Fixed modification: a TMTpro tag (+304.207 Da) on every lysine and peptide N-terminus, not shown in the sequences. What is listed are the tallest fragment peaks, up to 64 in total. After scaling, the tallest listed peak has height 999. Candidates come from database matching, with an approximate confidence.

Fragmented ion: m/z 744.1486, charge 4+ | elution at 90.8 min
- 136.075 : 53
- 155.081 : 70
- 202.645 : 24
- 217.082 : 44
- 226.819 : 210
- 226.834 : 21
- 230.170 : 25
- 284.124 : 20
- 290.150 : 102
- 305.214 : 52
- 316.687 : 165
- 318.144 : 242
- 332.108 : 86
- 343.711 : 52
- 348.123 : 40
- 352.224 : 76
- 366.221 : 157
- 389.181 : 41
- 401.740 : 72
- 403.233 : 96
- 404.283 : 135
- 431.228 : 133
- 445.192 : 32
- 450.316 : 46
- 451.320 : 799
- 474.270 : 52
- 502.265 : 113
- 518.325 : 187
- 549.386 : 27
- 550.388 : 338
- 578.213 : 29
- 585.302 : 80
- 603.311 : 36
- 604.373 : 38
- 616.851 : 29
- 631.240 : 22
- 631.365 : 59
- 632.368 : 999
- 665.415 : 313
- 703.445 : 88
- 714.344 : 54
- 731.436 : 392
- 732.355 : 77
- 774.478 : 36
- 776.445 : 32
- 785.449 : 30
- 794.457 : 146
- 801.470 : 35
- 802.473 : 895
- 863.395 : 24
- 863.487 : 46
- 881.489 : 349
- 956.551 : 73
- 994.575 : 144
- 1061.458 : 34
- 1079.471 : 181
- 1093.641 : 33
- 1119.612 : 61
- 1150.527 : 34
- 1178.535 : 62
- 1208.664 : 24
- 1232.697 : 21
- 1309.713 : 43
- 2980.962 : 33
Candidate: VNNVAPGYIATEMTDVLSEDVK (very strong)
Modified residues: only the fixed ones; Mass error: -0.3 ppm; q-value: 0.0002; Organism: Bdellovibrio bacteriovorus; Residues the ladder does not order: P6-G7, A10-M13
Ions assigned: {"immonium Y": 136.075, "int. PG": 155.081, "int. TD": 217.082, "whole tag": 305.214, "int. PGY": 318.144, "int. SED": 332.108, "int. MTD": 348.123, "int. APGY": 389.181, "b1": 404.283, "int. PGYI": 431.228, "int. LSED": 445.192, "y1": 451.320, "int. PGYIA": 502.265, "b2": 518.325, "y2": 550.388, "int. PGYIAT": 603.311, "a3": 604.373, "b3": 632.368, "y3": 665.415, "a4": 703.445, "b4": 731.436, "a5": 774.478, "y4-H2O": 776.445, "b5-NH3": 785.449, "y4": 794.457, "b5": 802.473, "y5-H2O": 863.487, "y5": 881.489, "b7": 956.551, "y6": 994.575, "y7": 1093.641, "b8": 1119.612, "y8": 1208.664, "b9": 1232.697, "y9": 1309.713}

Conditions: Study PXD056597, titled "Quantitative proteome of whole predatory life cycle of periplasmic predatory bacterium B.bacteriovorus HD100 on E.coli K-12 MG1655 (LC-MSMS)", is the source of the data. The sample material stems from Bdellovibrio bacteriovorus HD100. Conditions of this sample: strain: HD100 and K-12 MG1655; material: cell pellet; genotype: wild type; medium: Ca/HEPES buffer. The peptides result from digestion with trypsin. Spectrometer: Orbitrap Fusion Lumos.